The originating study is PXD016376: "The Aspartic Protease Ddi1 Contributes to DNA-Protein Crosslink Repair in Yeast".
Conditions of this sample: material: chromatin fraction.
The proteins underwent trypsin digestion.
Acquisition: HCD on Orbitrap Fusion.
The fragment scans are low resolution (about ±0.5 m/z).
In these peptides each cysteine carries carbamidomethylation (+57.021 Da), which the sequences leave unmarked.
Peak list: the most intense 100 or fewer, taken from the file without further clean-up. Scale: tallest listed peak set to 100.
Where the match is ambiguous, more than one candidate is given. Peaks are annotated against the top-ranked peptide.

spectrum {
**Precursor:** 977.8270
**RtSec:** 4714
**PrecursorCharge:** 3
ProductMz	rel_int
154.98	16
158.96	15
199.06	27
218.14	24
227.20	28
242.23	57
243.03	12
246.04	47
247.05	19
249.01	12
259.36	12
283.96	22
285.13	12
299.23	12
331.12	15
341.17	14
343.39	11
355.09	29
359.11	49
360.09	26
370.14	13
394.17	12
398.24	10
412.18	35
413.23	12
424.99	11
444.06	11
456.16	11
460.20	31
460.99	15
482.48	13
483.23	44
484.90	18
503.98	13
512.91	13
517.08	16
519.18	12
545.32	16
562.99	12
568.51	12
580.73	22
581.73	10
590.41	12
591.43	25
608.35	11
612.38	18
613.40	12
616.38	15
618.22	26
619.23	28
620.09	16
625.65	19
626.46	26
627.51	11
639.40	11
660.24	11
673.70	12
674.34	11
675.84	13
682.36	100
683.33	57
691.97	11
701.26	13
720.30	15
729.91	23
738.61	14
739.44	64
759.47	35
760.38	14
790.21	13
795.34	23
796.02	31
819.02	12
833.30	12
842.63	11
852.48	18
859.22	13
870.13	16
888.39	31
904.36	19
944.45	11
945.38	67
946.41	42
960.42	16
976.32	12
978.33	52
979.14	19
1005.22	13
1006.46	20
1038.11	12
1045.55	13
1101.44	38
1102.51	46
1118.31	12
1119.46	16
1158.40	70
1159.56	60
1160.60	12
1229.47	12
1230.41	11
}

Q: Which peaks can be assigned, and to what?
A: 154.98 y(1) | 242.23 y(2) or y(5)++ | 246.04 b(2) | 331.12 a(3) | 355.09 y(3) | 359.11 b(3) | 394.17 y(4)-H2O | 412.18 y(4) | 413.23 y(4) isotope | 460.20 b(4) | 483.23 y(5) | 517.08 b(5) | 612.38 y(6) | 618.22 b(6) | 759.47 y(7) | 760.38 y(7) isotope | 795.34 b(15)++ | 833.30 b(8) | 888.39 y(8) | 904.36 b(9) | 944.45 b(19)++ | 945.38 y(9) | 946.41 y(9) isotope | 1101.44 y(11) | 1158.40 y(12) | 1159.56 y(12) isotope | 1229.47 y(13)

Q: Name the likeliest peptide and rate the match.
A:
1. NMITGTSQADCAILIIAGGVGEFEAGISK(+8.01) | 0.99

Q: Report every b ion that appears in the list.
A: b2, b3, b4, b5, b6, b8, b9, b15 and b19.

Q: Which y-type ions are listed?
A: y1, y3, y4, y5, y6, y7, y8, y9, y11, y12 and y13.